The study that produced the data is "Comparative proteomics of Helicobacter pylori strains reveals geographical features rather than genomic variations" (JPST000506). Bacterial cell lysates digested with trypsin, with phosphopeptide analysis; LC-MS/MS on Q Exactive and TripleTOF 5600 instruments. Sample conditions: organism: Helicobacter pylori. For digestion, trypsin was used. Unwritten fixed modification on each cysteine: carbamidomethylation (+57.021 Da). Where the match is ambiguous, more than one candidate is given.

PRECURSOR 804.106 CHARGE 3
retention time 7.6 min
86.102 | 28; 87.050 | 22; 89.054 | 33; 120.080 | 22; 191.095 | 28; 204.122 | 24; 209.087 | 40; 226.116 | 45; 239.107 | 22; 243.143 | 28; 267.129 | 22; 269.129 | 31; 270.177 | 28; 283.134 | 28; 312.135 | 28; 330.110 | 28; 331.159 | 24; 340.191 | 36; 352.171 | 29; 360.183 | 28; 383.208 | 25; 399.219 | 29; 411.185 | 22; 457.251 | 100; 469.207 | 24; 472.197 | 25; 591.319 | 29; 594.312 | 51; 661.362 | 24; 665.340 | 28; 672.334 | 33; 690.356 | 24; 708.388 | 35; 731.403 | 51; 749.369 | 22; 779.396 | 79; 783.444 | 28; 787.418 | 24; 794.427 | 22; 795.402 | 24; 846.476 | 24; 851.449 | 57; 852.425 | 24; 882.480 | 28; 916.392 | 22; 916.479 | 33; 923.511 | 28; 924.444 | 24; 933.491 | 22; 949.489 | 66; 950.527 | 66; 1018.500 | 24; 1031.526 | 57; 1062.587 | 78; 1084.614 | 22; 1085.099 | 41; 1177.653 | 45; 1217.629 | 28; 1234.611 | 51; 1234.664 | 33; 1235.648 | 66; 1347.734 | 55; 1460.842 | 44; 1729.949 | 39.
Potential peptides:
  NKSGFFIGVILGDIGINAHPNAR | confident
PTMs: none
Elemental formula: C109H172N32O30
Theoretical neutral mass: 2409.2917 Da
Cleavages seen: 13 of 22
Measured neutral mass: 2409.296 Da
Residues the ladder does not order: N1-K2, S3-F6, G12-D13, G15-I16, P20-R23
Peak identities:
y4+ 457.251
y7+ 779.396
y10+ 1062.587
b9+ 950.527
y9+ 949.489
b8+ 851.449
y13+ 1347.734
b14++ 731.403
y12+ 1234.611
y5+ 594.312
b2-NH3+ 226.116
y17+ 1729.949
b2+ 243.143
y6+ 665.340
b7+ 794.427
b9-NH3+ 933.491
imm. F 120.080